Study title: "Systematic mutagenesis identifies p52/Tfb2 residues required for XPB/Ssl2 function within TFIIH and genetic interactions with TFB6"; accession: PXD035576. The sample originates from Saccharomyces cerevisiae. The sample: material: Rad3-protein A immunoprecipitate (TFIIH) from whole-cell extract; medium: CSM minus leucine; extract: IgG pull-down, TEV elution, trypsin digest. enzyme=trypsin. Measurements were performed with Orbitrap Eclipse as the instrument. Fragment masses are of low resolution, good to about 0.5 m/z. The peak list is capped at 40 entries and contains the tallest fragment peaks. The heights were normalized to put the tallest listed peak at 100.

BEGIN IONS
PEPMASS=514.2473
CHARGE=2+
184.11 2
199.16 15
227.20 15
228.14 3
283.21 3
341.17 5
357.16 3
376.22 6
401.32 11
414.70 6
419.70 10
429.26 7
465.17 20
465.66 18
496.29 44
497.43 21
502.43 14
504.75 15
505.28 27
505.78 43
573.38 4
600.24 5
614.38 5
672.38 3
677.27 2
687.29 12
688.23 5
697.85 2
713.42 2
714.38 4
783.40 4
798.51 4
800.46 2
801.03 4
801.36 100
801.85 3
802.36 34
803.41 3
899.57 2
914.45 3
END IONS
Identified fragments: y4 = 600.24, y5 = 687.29, y6 = 801.36, y6(2+) = 401.32, y7 = 914.45, b2 = 227.20, b3 = 341.17, y6-18 = 783.40, b6-18 = 672.38, a2 = 199.16, prec-18(2+) = 505.28, y5+i = 688.23
Rank 1: IINSDM[Oxidation]YR - 99%
Modified residues: oxidation on M6; Chemical formula: C43H70N12O15S; Calculated mass: 1026.4804 Da; Error: -0.4 ppm; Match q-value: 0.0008; Source protein: General transcription and DNA repair factor IIH subunit TFB4 (TFB4, Q12004); Protein's organism: Saccharomyces cerevisiae; Order not shown by the fragments: D5-R8